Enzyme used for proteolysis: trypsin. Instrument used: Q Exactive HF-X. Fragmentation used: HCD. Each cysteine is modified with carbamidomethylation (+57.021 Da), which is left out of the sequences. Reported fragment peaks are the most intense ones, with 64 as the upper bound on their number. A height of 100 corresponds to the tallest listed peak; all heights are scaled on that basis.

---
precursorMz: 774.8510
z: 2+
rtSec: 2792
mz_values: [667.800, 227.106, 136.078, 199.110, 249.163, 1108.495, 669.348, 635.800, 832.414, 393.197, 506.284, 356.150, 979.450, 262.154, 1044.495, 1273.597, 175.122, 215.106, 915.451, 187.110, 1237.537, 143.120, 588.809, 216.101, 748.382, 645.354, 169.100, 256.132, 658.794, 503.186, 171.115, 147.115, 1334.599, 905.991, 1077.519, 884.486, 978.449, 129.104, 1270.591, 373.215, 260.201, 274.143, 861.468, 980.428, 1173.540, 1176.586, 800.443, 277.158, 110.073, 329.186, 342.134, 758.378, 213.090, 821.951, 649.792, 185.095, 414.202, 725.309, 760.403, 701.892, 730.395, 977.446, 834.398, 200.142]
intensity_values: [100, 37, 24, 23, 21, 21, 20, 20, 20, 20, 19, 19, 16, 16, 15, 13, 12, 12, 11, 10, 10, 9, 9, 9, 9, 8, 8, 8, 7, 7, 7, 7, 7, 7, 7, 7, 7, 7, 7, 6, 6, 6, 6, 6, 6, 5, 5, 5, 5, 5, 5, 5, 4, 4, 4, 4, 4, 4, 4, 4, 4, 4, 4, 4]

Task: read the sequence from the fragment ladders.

Precursor m/z = 774.8510, charge = 2+, neutral mass = 1547.687 Da.

Start at 19.018 (water plus a proton) and follow the y series from the C-terminus:
y1 175.122: +156.104 = R
y2 262.154: +87.032 = S
y3 393.197: +131.043 = M
y4 506.284: +113.087 = L/I
y5 669.348: +163.064 = Y
y6 832.414: +163.066 = Y
y7 979.450: +147.036 = M(+15.99)
y8 1108.495: +129.045 = E
y9 1237.537: +129.042 = E
y10 1334.599: +97.062 = P
End of the y ladder to MH+: 214.10 = a gap that could be D + V

Reading, N- to C-terminus: [214.10 Da]PEEM[Oxidation]YYLMSR (unresolved stretches are given as masses). Mass does not tell L from I, so L stands for either.

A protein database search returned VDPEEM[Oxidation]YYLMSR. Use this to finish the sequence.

Gap 214.10 -> VD (214.095)
The peptide's calculated mass is 1547.664 Da.

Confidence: 99%
Peak assignments:
m/z 136.078: immonium Y
m/z 175.122: y1
m/z 185.095: int. DP-CO
m/z 187.110: a2
m/z 199.110: int. PE-CO
m/z 213.090: int. DP
m/z 215.106: b2
m/z 227.106: int. PE
m/z 249.163: int. YL-CO
m/z 262.154: y2
m/z 277.158: int. YL
m/z 342.134: int. DPE
m/z 356.150: int. PEE
m/z 393.197: y3
m/z 503.186: int. PEEM[Oxidation]
m/z 506.284: y4
m/z 635.800: y10-CH4SO(2+)
m/z 658.794: y10-H2O(2+)
m/z 667.800: y10(2+)
m/z 669.348: y5
m/z 725.309: y11(2+)
m/z 832.414: y6
m/z 915.451: y7-CH4SO
m/z 979.450: y7
m/z 1044.495: y8-CH4SO
m/z 1108.495: y8
m/z 1173.540: y9-CH4SO
m/z 1237.537: y9
m/z 1270.591: y10-CH4SO
m/z 1334.599: y10